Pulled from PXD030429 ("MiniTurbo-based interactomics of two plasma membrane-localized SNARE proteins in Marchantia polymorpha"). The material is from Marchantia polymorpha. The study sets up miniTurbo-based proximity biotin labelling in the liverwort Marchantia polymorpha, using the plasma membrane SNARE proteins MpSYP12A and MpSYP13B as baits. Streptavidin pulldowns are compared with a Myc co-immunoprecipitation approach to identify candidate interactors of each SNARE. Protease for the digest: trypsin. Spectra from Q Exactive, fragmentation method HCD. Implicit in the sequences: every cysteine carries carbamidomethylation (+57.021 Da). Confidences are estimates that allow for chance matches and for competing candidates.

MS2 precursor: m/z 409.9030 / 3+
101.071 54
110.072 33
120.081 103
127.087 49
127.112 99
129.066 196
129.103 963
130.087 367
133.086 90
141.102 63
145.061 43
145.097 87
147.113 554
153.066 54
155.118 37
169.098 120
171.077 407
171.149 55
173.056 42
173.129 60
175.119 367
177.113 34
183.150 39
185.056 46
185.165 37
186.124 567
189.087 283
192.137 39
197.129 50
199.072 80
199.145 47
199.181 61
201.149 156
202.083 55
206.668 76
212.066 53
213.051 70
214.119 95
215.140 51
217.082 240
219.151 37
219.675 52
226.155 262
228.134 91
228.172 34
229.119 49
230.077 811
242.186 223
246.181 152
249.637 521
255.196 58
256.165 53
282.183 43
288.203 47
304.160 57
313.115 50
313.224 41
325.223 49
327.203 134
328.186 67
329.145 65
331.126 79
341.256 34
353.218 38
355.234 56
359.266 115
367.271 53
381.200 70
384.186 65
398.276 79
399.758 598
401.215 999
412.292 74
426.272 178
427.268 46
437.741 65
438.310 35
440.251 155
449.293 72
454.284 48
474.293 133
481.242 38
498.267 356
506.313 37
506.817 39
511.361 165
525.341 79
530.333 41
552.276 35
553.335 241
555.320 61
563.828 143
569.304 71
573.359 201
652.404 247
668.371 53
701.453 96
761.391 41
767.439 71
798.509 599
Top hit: TDNVPKVDIVK
Reliability: 0.99
Calculated monoisotopic mass: 1226.6871 Da
Precursor error: +0.1 ppm
Stretches of unproven order: none
Peak annotations:
ion	m/z
y1-18	129.103
y1-17	130.087
y1	147.113
a2	189.087
b2-18	199.072
b2	217.082
y2-18	228.172
y2	246.181
b3-18	313.115
VPK internal	325.223
VDI internal	328.186
DNV internal	329.145
b3	331.126
y3-18	341.256
y3	359.266
y7^2+	399.758
PKVD internal	440.251
y8^2+	449.293
y4	474.293
y9^2+	506.313
y9^2+ iso1	506.817
PKVDI internal	553.335
y10^2+	563.828
y5	573.359
PKVDIV internal	652.404
y6	701.453
y7	798.509